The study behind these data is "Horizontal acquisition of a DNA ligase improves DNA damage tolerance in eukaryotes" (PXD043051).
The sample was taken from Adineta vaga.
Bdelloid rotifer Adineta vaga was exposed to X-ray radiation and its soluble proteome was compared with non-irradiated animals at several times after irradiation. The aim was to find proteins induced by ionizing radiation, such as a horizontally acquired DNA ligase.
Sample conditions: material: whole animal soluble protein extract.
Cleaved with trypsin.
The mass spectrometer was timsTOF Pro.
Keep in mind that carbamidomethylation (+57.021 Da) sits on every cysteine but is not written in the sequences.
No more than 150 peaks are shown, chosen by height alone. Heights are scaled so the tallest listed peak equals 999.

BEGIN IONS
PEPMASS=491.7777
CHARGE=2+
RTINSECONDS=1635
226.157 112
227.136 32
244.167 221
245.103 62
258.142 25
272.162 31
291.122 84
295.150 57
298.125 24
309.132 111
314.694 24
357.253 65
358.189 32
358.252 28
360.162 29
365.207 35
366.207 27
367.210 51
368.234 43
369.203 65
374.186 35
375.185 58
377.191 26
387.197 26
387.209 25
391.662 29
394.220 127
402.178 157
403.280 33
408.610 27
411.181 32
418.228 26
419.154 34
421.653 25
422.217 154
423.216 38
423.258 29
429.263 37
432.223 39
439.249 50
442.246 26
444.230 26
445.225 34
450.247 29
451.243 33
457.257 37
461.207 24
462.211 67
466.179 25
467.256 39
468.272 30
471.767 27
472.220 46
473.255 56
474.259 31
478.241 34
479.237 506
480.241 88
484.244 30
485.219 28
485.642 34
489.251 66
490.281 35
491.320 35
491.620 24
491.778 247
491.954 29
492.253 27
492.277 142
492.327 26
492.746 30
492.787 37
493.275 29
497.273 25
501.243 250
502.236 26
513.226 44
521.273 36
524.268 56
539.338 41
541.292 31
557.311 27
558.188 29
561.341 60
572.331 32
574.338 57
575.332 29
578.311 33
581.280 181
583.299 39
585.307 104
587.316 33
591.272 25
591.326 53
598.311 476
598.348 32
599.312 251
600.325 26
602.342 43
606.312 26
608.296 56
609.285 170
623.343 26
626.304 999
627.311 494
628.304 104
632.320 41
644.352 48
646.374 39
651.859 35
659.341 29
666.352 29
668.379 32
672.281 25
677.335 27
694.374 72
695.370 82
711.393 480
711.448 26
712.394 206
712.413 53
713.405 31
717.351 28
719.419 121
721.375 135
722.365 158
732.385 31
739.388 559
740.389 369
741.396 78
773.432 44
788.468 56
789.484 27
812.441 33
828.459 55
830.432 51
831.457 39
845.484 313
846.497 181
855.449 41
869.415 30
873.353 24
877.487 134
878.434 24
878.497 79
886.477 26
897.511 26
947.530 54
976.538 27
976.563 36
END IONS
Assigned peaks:
226.157  y2-H2O
227.136  y2-NH3
244.167  y2
291.122  b3-H2O
309.132  b3
357.253  y3
394.220  a4
422.217  b4
432.223  NLGF internal
451.243  a5
462.211  b5-NH3
479.237  b5
480.241  b5 isotope
491.778  precursor 2+
492.277  precursor 2+ isotope
561.341  y5
598.311  a6
599.312  a6 isotope
608.296  b6-H2O
609.285  b6-NH3
626.304  b6
627.311  b6 isotope
711.393  a7
712.394  a7 isotope
721.375  b7-H2O
722.365  b7-NH3
739.388  b7
740.389  b7 isotope
741.396  b7 2nd isotope
788.468  y7
828.459  y8-NH3
845.484  y8
Hits: {"HGNLGFLPK": "99%"}
PTMs: none | Explained intensity: 57% | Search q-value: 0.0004 | Observed mass: 981.541 Da | Residues whose order the peaks leave open: P8-K9